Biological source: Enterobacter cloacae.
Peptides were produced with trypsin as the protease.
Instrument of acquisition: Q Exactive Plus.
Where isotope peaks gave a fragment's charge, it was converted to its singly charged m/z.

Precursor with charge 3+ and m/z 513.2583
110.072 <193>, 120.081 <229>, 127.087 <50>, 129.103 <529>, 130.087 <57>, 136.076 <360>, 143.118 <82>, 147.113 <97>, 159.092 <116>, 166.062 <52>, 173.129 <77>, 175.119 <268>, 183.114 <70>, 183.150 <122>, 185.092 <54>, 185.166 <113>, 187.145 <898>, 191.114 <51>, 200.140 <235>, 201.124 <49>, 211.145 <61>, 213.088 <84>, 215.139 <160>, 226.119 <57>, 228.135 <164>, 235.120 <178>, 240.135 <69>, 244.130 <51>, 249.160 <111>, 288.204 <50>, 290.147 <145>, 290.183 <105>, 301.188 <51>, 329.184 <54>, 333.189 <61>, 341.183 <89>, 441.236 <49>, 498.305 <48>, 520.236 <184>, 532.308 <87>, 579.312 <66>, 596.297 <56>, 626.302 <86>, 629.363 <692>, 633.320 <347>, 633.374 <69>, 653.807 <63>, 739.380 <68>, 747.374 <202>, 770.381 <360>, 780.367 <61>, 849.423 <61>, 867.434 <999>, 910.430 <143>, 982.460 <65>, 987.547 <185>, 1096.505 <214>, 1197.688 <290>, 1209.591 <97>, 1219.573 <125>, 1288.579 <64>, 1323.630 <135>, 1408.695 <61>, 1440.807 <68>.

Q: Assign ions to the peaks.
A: 110.072 -> H immonium, 175.119 -> y1, 185.092 -> internal DP-28, 187.145 -> a2, 200.140 -> internal LN-28, 213.088 -> internal DP, 215.139 -> b2, 228.135 -> internal LN, 235.120 -> internal PH, 290.147 -> y2, 301.188 -> a3, 329.184 -> b3, 520.236 -> y4, 596.297 -> y10-18^2+, 633.320 -> y5, 653.807 -> y11-17^2+, 770.381 -> y6, 849.423 -> y7-18, 867.434 -> y7, 982.460 -> y8, 1096.505 -> y9, 1209.591 -> y10, 1323.630 -> y11

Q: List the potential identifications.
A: TLNLNDPHLTEDR - 99%

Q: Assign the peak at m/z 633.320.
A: Peak at m/z 633.320, assigned y5: the last 5 residues (LTEDR), charge 1+.

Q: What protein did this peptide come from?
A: Arsenate reductase (arsC, A0A7H8UEL6), residues 70 to 82.